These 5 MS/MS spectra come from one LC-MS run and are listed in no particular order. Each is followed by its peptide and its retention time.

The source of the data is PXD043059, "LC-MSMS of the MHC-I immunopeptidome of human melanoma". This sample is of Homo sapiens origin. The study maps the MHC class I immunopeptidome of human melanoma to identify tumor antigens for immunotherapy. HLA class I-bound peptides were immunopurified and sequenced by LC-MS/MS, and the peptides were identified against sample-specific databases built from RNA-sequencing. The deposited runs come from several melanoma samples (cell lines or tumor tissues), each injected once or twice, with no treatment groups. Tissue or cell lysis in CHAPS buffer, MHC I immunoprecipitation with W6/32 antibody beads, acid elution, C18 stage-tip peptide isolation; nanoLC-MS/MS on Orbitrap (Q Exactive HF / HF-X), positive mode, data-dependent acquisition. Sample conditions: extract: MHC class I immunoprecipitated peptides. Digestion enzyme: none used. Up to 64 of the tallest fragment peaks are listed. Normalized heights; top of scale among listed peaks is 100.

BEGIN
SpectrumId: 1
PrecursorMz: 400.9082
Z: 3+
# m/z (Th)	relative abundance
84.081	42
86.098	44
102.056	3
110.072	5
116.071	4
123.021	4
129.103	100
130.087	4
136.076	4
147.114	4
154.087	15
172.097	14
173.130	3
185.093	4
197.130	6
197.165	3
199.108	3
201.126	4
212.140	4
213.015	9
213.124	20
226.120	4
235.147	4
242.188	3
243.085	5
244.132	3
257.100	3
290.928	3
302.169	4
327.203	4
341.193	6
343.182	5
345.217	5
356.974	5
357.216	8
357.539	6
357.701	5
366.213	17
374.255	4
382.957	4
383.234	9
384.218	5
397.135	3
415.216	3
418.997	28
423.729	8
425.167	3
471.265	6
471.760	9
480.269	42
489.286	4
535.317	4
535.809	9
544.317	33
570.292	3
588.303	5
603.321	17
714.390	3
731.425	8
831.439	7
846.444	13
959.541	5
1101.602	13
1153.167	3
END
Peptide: IKLDKNDRAK (confident, 99%)
Peak labels: 147.114 [y1+] | 374.255 [y3+] | 489.286 [y4+] | 603.321 [y5+] | 302.169 [y5++] | 731.425 [y6+] | 366.213 [y6++] | 846.444 [y7+] | 423.729 [y7++] | 959.541 [y8+] | 480.269 [y8++] | 544.317 [y9++] | 242.188 [b2+] | 129.103 [y1-H2O+] | 130.087 [y1-NH3+] | 201.126 [y2-NH3+] | 471.265 [y4-H2O+] | 714.390 [y6-NH3+] | 357.701 [y6-NH3++] | 415.216 [y7-NH3++] | 471.760 [y8-NH3++] | 535.317 [y9-H2O++] | 535.809 [y9-NH3++] | 357.216 [internal KLD] | 84.081 [Imm-K-NH3] | 86.098 [Imm-L/I]
Recorded at 18.7 min

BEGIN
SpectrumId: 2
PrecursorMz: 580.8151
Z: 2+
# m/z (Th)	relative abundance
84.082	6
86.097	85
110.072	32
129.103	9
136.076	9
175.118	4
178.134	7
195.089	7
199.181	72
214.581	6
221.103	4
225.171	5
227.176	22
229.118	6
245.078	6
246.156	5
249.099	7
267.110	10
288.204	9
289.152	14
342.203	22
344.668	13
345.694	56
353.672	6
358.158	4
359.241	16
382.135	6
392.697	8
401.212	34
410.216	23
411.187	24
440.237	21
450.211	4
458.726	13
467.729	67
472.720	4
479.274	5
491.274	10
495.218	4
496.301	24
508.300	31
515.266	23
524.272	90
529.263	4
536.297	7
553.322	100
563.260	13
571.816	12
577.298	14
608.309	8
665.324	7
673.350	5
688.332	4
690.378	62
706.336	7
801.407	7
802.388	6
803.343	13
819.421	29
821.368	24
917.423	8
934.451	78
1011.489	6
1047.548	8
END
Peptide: LLDEHGHARI (confident, 99%)
Peak labels: 288.204 [y2+] | 359.241 [y3+] | 496.301 [y4+] | 553.322 [y5+] | 690.378 [y6+] | 345.694 [y6++] | 819.421 [y7+] | 410.216 [y7++] | 934.451 [y8+] | 467.729 [y8++] | 524.272 [y9++] | 227.176 [b2+] | 342.203 [b3+] | 608.309 [b5+] | 665.324 [b6+] | 802.388 [b7+] | 515.266 [b9++] | 479.274 [y4-NH3+] | 536.297 [y5-NH3+] | 673.350 [y6-NH3+] | 801.407 [y7-H2O+] | 401.212 [y7-H2O++] | 917.423 [y8-NH3+] | 458.726 [y8-H2O++] | 199.181 [a2+] | 195.089 [internal HG] | 229.118 [internal LD] | 245.078 [internal DE] | 249.099 [internal EH-H2O] | 267.110 [internal EH] | 382.135 [internal DEH] | 495.218 [internal LDEH] | 86.097 [Imm-L/I] | 110.072 [Imm-H]
Recorded at 37.0 min

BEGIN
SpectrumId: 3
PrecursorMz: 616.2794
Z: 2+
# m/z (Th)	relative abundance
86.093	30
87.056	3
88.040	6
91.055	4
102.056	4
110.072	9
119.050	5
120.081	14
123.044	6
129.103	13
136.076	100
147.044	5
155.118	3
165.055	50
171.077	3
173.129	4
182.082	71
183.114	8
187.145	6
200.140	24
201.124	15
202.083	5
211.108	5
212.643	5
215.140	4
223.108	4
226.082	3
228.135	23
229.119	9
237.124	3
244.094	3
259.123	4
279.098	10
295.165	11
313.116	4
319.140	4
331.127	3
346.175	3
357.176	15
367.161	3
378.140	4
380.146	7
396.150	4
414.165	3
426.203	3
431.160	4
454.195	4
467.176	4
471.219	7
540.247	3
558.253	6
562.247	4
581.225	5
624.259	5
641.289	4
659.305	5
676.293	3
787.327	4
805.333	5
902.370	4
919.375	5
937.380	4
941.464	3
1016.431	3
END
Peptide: NLENSTYDLY (confident, 99%)
Peak labels: 182.082 [y1+] | 295.165 [y2+] | 228.135 [b2+] | 357.176 [b3+] | 471.219 [b4+] | 558.253 [b5+] | 659.305 [b6+] | 937.380 [b8+] | 211.108 [b2-NH3+] | 454.195 [b4-NH3+] | 540.247 [b5-H2O+] | 641.289 [b6-H2O+] | 805.333 [b7-NH3+] | 919.375 [b8-H2O+] | 87.056 [a1+] | 200.140 [a2+] | 201.124 [internal DL-CO] | 202.083 [internal NS] | 226.082 [internal EN-H2O] | 229.119 [internal DL] | 244.094 [internal EN] | 279.098 [internal YD] | 313.116 [internal ENS-H2O] | 331.127 [internal ENS] | 380.146 [internal TYD] | 467.176 [internal STYD] | 88.040 [Imm-D] | 102.056 [Imm-E] | 136.076 [Imm-Y]
Recorded at 71.9 min

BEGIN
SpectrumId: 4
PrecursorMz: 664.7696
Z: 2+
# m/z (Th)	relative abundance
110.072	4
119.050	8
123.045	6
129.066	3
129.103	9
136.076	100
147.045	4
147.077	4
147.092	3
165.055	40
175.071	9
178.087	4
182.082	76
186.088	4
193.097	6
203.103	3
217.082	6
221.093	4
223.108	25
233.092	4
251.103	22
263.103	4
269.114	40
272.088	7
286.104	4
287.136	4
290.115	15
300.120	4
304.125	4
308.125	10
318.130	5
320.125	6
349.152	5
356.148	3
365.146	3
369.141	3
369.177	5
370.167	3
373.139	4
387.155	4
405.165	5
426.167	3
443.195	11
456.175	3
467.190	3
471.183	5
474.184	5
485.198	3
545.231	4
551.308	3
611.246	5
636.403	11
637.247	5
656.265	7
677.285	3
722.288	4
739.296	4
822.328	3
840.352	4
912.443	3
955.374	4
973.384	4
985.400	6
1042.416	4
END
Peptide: YSGYGQTTDSSY (confident, 99%)
Peak labels: 182.082 [y1+] | 269.114 [y2+] | 356.148 [y3+] | 251.103 [b2+] | 308.125 [b3+] | 471.183 [b4+] | 656.265 [b6+] | 973.384 [b9+] | 233.092 [b2-H2O+] | 290.115 [b3-H2O+] | 739.296 [b7-H2O+] | 840.352 [b8-H2O+] | 955.374 [b9-H2O+] | 1042.416 [b10-H2O+] | 223.108 [a2+] | 443.195 [a4+] | 147.077 [internal SS-CO] | 175.071 [internal SS] | 186.088 [internal GQ] | 193.097 [internal GY-CO] | 203.103 [internal TT] | 217.082 [internal TD] | 221.093 [internal GY] | 287.136 [internal GQT] | 300.120 [internal TTD-H2O] | 318.130 [internal TTD] | 349.152 [internal YGQ] | 365.146 [internal SGYG] | 405.165 [internal TTDS] | 136.076 [Imm-Y]
Recorded at 46.4 min

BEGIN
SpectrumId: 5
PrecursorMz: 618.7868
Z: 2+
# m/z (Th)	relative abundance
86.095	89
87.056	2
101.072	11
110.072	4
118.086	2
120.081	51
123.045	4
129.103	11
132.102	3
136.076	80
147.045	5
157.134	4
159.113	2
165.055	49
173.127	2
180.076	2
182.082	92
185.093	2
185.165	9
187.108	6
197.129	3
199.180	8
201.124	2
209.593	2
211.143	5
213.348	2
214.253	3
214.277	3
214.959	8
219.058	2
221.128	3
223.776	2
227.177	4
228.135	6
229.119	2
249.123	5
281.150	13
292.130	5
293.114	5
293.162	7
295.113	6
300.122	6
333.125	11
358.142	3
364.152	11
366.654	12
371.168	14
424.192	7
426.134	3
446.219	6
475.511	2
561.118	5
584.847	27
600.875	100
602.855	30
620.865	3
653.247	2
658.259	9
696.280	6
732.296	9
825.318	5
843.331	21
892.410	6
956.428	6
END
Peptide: FTDFM[Oxidation]GQIVY (confident, 99%)
Peak labels: 182.082 [y1+] | 281.150 [y2+] | 249.123 [b2+] | 364.152 [b3+] | 658.259 [b5+] | 843.331 [b7+] | 956.428 [b8+] | 825.318 [b7-H2O+] | 221.128 [a2+] | 295.113 [internal FM[Oxidation]] | 333.125 [internal M[Oxidation]GQ] | 86.095 [Imm-L/I] | 101.072 [Imm-Q] | 120.081 [Imm-F] | 136.076 [Imm-Y]
Recorded at 82.9 min